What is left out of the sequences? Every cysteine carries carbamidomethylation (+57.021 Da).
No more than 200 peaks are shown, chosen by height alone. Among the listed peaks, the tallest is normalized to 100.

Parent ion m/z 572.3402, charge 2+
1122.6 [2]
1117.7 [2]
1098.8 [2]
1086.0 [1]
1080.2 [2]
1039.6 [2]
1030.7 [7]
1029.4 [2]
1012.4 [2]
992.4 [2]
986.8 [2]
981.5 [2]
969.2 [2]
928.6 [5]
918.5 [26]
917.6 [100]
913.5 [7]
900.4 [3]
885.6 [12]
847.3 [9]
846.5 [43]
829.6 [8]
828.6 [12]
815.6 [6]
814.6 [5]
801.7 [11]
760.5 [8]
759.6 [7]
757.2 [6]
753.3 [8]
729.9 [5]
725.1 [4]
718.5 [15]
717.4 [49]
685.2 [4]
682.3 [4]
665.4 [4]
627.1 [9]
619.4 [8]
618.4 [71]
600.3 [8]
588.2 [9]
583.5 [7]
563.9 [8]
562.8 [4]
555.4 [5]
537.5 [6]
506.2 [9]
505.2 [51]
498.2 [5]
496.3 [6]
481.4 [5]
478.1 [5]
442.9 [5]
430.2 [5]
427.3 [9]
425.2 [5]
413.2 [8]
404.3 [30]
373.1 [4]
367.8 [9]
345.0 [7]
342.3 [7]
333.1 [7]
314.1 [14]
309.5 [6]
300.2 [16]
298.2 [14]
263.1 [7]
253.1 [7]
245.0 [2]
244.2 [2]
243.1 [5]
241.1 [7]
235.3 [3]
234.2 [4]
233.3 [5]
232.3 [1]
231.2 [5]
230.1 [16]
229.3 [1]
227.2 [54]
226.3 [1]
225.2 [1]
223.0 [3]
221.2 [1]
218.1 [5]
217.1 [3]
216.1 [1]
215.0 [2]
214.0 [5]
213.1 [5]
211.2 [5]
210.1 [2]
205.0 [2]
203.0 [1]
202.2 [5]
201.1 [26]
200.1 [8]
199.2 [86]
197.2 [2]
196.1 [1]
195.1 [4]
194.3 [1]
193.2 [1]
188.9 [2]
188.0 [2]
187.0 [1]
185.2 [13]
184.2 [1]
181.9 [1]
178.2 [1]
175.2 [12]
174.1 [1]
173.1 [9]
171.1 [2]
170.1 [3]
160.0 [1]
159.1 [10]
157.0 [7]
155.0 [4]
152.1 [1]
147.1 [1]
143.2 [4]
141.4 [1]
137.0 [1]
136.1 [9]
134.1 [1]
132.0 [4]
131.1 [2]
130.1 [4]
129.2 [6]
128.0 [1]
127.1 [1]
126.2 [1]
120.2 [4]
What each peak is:
175.2: y1+
333.1: y3+
404.3: y4+
505.2: y5+
618.4: y6+
717.4: y7+
846.5: y8+
917.6: y9+
1030.7: y10+
227.2: b2+
298.2: b3+
427.3: b4+
600.3: y6-H2O+
199.2: a2+
506.2: y5+ isotope
619.4: y6+ isotope
718.5: y7+ isotope
847.3: y8+ isotope
918.5: y9+ isotope
Interpretation: LLAEVLTAASR [confident]
Modified residues: none
Formula: C50H90N14O16
Intensity explained: 53%
Backbone bonds with an ion: 9 of 10
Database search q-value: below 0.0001
Protein: Phosphoribosylformylglycinamidine synthase subunit PurL (purL, I7GEW9)
Organism: Mycolicibacterium smegmatis
Residues whose order the peaks leave open: A9-S10

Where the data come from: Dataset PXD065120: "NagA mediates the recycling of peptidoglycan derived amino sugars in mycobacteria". This sample is of Mycolicibacterium smegmatis origin. The sample: material: whole cells; medium: Middlebrook 7H9; time: mid-exponential phase (OD600 0.8); genotype: wild type. Peptides were generated by digestion with trypsin. The experiment used Orbitrap Fusion as its mass spectrometer. The fragment scans are low resolution (about ±0.5 m/z).